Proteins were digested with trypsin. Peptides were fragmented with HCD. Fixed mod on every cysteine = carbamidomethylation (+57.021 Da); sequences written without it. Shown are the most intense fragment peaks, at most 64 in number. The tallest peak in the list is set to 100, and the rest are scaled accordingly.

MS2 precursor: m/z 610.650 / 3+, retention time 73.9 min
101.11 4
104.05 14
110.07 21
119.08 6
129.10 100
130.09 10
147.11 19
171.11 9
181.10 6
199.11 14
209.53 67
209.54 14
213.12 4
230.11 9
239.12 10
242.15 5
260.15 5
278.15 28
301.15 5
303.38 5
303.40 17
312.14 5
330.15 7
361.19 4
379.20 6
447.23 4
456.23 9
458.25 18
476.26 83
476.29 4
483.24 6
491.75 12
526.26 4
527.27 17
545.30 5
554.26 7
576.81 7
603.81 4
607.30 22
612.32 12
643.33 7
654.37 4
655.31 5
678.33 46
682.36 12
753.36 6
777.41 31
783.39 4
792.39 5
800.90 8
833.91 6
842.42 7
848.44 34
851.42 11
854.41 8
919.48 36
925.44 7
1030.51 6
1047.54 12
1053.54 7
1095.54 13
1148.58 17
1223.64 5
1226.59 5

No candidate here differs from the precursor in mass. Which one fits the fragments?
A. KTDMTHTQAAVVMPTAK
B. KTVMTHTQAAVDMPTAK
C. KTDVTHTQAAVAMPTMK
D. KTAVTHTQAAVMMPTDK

C, namely KTDVTHTQAAVAMPTMK.

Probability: 99%
Ions assigned: 147.11 (y1), 278.15 (y2), 379.20 (y3), 476.26 (y4), 607.30 (y5), 678.33 (y6), 777.41 (y7), 848.44 (y8), 919.48 (y9), 1047.54 (y10), 1148.58 (y11), 643.33 (y12^2), 800.90 (y15^2), 851.42 (y16^2), 545.30 (b5), 682.36 (b6), 456.23 (b8^2), 491.75 (b9^2), 1053.54 (b10), 527.27 (b10^2), 576.81 (b11^2), 1223.64 (b12), 612.32 (b12^2), 842.42 (b16^2), 129.10 (y1-H2O), 130.09 (y1-NH3), 260.15 (y2-H2O), 361.19 (y3-H2O), 181.10 (y3-H2O^2), 458.25 (y4-H2O), 1030.51 (y10-NH3), 792.39 (y15-NH3^2), 213.12 (b2-NH3), 447.23 (b8-H2O^2), 483.24 (b9-NH3^2), 603.81 (b12-NH3^2), 833.91 (b16-NH3^2), 101.11 (a1), 171.11 (int. AV), 199.11 (int. PT), 230.11 (int. TQ), 239.12 (int. TH), 242.15 (int. AAV), 301.15 (int. TQA), 312.14 (int. MPT-H2O), 330.15 (int. MPT), 104.05 (imm M), 110.07 (imm H)